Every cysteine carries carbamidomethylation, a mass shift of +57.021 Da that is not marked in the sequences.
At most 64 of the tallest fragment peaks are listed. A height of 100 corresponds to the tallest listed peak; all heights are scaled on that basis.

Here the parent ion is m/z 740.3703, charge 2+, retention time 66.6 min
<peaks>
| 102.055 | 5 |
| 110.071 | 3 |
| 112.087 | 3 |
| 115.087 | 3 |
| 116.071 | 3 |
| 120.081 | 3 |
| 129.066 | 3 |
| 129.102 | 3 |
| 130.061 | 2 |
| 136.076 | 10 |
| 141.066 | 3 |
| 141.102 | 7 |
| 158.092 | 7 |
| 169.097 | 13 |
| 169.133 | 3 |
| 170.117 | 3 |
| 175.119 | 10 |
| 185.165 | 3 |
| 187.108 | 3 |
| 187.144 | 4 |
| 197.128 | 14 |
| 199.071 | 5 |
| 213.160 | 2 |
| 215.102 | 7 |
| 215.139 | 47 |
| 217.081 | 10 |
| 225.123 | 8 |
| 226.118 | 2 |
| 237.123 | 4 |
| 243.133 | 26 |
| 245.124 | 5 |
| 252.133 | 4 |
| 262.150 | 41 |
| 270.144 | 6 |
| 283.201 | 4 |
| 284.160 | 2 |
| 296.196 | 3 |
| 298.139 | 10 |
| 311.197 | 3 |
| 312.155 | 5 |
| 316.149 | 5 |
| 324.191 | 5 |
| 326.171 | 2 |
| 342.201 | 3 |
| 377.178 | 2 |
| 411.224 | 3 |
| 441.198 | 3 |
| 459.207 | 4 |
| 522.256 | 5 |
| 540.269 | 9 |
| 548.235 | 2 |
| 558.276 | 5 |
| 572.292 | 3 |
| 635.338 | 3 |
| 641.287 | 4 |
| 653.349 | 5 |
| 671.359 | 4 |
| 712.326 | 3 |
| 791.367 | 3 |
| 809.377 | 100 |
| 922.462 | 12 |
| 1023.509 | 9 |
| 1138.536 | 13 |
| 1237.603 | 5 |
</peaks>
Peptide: ELVDTLPATYDSR (secure)
Theoretical neutral mass: 1478.7253 Da; Explained intensity: 82%; Cleavages seen: 10 of 12; Protein: BMA-AMPH-1 (bma-amph-1, A0A0K0JF81); Protein's organism: Brugia malayi; Observed mass: 1478.726 Da; Stretches of unproven order: E1-L2, T9-Y10
Peaks accounted for: 102.055 is a1 | 112.087 is immonium R-NH3 | 136.076 is immonium Y | 141.102 is int. PA-CO | 158.092 is y1-NH3 | 169.097 is int. PA | 175.119 is y1 | 185.165 is int. LV-CO | 187.108 is int. VD-CO | 199.071 is int. DT-H2O | 213.160 is int. LV | 215.102 is int. VD | 215.139 is a2 | 217.081 is int. DT | 225.123 is b2-H2O | 243.133 is b2 | 245.124 is y2-NH3 | 252.133 is int. PAT-H2O | 262.150 is y2 | 270.144 is int. PAT | 298.139 is int. VDT-H2O | 316.149 is int. VDT | 324.191 is b3-H2O | 342.201 is b3 | 377.178 is y3 | 540.269 is b5-H2O | 548.235 is int. PATYD | 558.276 is b5 | 641.287 is y5 | 653.349 is b6-H2O | 671.359 is b6 | 712.326 is y6 | 791.367 is y7-H2O | 809.377 is y7 | 922.462 is y8 | 1023.509 is y9 | 1138.536 is y10 | 1237.603 is y11

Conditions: Sampled organism(s): Brugia malayi. Sample details: material: microfilariae; time: microfilariae; treatment: PNGase F deglycosylation in 18O water; extract: total tryptic peptides (no enrichment). Proteins were cut into peptides with trypsin. Acquisition details: instrument Q Exactive, fragmentation HCD.